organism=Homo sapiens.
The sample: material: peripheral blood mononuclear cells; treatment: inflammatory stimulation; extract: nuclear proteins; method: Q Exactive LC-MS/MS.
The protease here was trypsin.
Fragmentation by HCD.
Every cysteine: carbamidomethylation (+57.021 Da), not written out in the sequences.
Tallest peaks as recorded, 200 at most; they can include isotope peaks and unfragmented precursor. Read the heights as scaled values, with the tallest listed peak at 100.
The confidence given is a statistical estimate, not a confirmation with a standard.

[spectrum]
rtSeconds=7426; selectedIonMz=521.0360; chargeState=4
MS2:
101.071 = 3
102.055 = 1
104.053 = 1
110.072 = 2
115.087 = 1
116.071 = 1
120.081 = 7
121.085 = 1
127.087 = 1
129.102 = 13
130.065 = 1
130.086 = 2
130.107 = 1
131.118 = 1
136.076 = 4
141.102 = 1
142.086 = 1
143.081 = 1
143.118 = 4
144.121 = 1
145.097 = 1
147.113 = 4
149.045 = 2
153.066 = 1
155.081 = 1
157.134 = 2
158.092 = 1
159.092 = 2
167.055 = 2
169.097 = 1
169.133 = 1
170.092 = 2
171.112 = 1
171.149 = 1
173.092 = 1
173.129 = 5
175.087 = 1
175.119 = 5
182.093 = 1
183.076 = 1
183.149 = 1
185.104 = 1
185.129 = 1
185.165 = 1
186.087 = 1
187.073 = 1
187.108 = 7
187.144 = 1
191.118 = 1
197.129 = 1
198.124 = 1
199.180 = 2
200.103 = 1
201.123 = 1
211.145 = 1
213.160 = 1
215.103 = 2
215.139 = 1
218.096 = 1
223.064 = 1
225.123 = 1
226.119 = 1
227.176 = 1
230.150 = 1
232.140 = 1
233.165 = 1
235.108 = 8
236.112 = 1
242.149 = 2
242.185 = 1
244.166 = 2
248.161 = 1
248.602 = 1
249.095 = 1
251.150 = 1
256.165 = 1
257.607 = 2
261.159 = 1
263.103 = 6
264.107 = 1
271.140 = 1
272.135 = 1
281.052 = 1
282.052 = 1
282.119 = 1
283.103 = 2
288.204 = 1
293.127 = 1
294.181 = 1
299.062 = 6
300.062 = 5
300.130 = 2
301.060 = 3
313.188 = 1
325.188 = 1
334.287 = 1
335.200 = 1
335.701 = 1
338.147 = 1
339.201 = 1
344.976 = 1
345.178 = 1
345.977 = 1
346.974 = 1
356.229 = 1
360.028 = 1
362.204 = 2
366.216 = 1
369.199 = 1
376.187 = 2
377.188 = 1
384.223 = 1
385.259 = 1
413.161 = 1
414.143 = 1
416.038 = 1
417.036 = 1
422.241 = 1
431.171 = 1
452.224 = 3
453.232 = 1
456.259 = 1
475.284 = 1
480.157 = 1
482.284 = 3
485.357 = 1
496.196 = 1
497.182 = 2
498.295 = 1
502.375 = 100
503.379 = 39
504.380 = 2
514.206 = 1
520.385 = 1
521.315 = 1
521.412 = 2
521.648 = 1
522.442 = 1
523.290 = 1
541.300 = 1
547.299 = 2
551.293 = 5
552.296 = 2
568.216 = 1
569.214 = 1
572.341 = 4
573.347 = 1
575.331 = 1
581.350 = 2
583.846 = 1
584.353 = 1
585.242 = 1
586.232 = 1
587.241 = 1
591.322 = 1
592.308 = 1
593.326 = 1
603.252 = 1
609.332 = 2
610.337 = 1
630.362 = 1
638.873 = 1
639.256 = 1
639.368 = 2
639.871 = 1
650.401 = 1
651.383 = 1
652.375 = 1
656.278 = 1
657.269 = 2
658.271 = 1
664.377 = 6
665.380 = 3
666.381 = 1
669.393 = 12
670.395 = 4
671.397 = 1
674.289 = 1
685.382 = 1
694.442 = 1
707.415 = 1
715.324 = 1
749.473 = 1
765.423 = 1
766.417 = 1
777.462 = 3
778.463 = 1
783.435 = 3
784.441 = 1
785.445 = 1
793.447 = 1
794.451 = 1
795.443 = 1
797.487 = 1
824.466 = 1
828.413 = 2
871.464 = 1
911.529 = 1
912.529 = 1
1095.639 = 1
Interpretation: QGNMTAALQAALKNPPINTK - 0.99
Modified residues: none | Formula: C89H153N27O28S | Cleavages seen: 14 of 19 | Taxon: Homo sapiens | Order taken from the database: Q1-G2, T5-A6, L8-Q9, A10-L12
Explained peaks: {"147.113": "y(1) +K", "248.161": "y(2) +T", "362.204": "y(3) +N", "475.284": "y(4) +I", "572.341": "y(5) +P", "669.393": "y(6) +P", "335.200": "y(6)²⁺", "783.435": "y(7) +N", "911.529": "y(8) +K", "583.846": "y(11)²⁺ +AAL", "186.087": "b(2) +QG", "300.130": "b(3) +N", "431.171": "b(4) +M", "603.252": "b(6) +TA", "674.289": "b(7) +A", "129.102": "y(1)-H2O", "130.086": "y(1)-NH3", "230.150": "y(2)-H2O", "116.071": "y(2)-NH3²⁺", "345.178": "y(3)-NH3", "173.092": "y(3)-NH3²⁺", "651.383": "y(6)-H2O", "765.423": "y(7)-H2O", "575.331": "y(11)-NH3²⁺", "638.873": "y(12)-H2O²⁺", "639.368": "y(12)-NH3²⁺", "282.119": "b(3)-H2O", "283.103": "b(3)-NH3", "413.161": "b(4)-H2O", "414.143": "b(4)-NH3", "514.206": "b(5)-H2O", "585.242": "b(6)-H2O", "586.232": "b(6)-NH3", "656.278": "b(7)-H2O", "657.269": "b(7)-NH3", "101.071": "a(1)", "158.092": "a(2)", "272.135": "a(3)", "104.053": "immonium M", "130.107": "y(1)-H2O iso1", "335.701": "y(6)²⁺ iso1", "573.347": "y(5) iso1", "584.353": "y(11)²⁺ iso1", "639.871": "y(12)-NH3²⁺ iso1", "658.271": "b(7)-NH3 iso1", "670.395": "y(6) iso1", "671.397": "y(6) iso2", "784.441": "y(7) iso1", "785.445": "y(7) iso2", "912.529": "y(8) iso1"}